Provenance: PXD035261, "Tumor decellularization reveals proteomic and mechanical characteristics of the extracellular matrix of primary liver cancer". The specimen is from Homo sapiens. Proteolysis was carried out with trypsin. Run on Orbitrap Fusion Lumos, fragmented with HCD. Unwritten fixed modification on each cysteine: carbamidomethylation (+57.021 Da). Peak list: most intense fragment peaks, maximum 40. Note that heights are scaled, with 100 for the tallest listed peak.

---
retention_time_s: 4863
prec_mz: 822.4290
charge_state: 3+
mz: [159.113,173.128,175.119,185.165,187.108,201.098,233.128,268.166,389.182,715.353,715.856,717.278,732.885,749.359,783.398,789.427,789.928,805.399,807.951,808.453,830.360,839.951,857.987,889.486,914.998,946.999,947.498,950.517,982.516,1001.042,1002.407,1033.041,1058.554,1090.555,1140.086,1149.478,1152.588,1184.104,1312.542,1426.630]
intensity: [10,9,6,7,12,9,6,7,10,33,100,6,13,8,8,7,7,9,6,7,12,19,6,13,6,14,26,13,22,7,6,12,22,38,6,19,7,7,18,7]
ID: VSVN(+0.98)TAN(+0.98)VTLGPQLM(+15.99)EVTVYRR
P(correct): 0.70
Could also be: VSVN(+0.98)TAN(+0.98)VTLGP(+15.99)QLMEVTVYRR [0.30]
Neutral mass: 2464.265 Da
Annotation (best match): 175.119 = y1, 732.885 = y12^2, 789.427 = y13^2, 839.951 = y14^2, 889.486 = y15^2, 946.999 = y16^2, 982.516 = y17^2, 1033.041 = y18^2, 1090.555 = y19^2, 1140.086 = y20^2, 187.108 = b2, 807.951 = y14-CH4SO^2, 914.998 = y16-CH4SO^2, 950.517 = y17-CH4SO^2, 1001.042 = y18-CH4SO^2, 1058.554 = y19-CH4SO^2, 268.166 = b3-H2O, 159.113 = a2, 389.182 = internal QLM(+15.99), 789.928 = y13^2+i, 808.453 = y14-CH4SO^2+i, 947.498 = y16^2+i